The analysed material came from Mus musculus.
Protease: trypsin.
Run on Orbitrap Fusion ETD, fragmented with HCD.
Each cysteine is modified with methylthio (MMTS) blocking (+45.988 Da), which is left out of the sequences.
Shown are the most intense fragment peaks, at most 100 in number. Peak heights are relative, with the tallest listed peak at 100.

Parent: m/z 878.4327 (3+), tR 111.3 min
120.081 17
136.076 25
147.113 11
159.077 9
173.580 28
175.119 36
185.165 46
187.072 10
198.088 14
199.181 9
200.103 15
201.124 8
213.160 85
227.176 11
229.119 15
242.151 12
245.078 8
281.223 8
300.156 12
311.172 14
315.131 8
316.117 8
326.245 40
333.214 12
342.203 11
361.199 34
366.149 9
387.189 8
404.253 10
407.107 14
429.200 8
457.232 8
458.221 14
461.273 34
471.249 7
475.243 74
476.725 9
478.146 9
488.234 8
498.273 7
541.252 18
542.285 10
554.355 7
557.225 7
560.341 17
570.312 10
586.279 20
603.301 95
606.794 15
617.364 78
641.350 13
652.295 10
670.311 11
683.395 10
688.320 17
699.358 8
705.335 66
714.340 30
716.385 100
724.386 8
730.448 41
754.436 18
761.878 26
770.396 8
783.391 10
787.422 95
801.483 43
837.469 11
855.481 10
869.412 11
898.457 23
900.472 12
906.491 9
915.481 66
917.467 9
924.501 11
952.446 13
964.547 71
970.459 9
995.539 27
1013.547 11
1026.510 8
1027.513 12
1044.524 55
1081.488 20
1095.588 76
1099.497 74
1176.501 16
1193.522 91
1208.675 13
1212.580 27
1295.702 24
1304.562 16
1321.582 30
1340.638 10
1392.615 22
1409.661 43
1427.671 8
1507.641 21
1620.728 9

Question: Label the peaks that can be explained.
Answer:
175.119: y_1 +R
361.199: y_2 +W
475.243: y_3 +N
603.301: y_4 +Q
716.385: y_5 +L
787.422: y_6 +A
915.481: y_7 +Q
1044.524: y_8 +E
1193.522: y_9 +C
1321.582: y_10 +Q
1392.615: y_11 +A
1507.641: y_12 +D
1620.728: y_13 +L
213.160: b_2 +VL
326.245: b_3 +I
554.355: b_5 +LD
683.395: b_6 +E
754.436: b_7 +A
855.481: b_8 +T
1013.547: b_10 +SA
457.232: y_3-H2O
586.279: y_4-NH3
699.358: y_5-NH3
770.396: y_6-NH3
898.457: y_7-NH3
1026.510: y_8-H2O
1176.501: y_9-NH3
1304.562: y_10-NH3
652.295: y_10-H2O++
837.469: b_8-H2O
924.501: b_9-H2O
995.539: b_10-H2O
185.165: a_2
159.077: internal SA
187.072: internal DA
199.181: internal LI-CO
200.103: internal AQ
201.124: internal LD-CO
227.176: internal LI
229.119: internal LD
242.151: internal LQ
245.078: internal DE
300.156: internal ALD
315.131: internal DAQ
316.117: internal DEA
342.203: internal ILD
387.189: internal SALD
407.107: internal QCE
429.200: internal LDEA
471.249: internal ILDE
478.146: internal AQCE

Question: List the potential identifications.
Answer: VLILDEATSALDAQCEQALQNWR
Probability correct: 99%
Lower-ranked matches: none
Likely co-fragmented peptide: LPSFSSSYTELQSIMYALGVGASVK (3+, m/z 879.12): y_1 147.113, y_3 333.214, y_4 404.253, y_5 461.273, y_6 560.341, y_7 617.364, y_8 730.448, y_9 801.483, y_10 964.547, b_9 970.459, y_11 1095.588, b_10 1099.497, y_12 1208.675, b_11 1212.580, y_13 1295.702, b_12 1340.638, b_13 1427.671